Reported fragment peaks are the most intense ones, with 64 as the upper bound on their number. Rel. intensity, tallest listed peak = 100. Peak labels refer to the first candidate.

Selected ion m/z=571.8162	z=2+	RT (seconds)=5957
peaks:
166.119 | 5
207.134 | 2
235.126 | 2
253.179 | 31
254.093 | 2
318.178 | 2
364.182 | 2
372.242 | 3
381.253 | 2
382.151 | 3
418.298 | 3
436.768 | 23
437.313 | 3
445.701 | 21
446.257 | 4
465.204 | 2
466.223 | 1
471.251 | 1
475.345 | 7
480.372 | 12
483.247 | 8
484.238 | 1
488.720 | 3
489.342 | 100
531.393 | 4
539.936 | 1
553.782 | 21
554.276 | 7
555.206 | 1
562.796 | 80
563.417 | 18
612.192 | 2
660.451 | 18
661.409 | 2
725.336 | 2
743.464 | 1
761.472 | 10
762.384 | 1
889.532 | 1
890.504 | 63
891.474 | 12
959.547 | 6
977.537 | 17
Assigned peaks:
m/z 382.15: y3 +ESF
m/z 725.34: y6 +LET
m/z 418.30: b1 +(+304.21)-L
m/z 531.39: b2 +L
m/z 660.45: b3 +E
m/z 761.47: b4 +T
m/z 890.50: b5 +E
m/z 977.54: b6 +S
m/z 465.20: y4-H2O
m/z 743.46: b4-H2O
m/z 959.55: b6-H2O
m/z 562.80: p-H2O^2
Proposed peptides:
* (+304.21)-LLETESF (0.99)
Modifications: a TMTpro tag on the N-terminus
Mass error: -1.1 ppm
Intensity explained: 41%
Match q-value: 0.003
Measured neutral mass: 1141.618 Da
Stretches of unproven order: none

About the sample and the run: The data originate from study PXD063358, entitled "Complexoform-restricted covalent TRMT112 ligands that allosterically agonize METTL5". In terms of species, the sample is from Homo sapiens. Conditions of this sample: strain: Ramos; material: cells; extract: streptavidin enrichment of probe-labelled proteins (protein-directed ABPP); method: TMT multiplex, MS3, Orbitrap; multiplexed conditions: DMSO or competitors FWG-1A, FWG-1B, FWG-2A, FWG-2B (50 µM, 3 h) followed by alkyne probes FWG-3A, FWG-3B, FWG-4A, FWG-4B (10 µM, 1 h); fraction: 05. Proteolysis was carried out with trypsin. Spectra were acquired by CID fragmentation.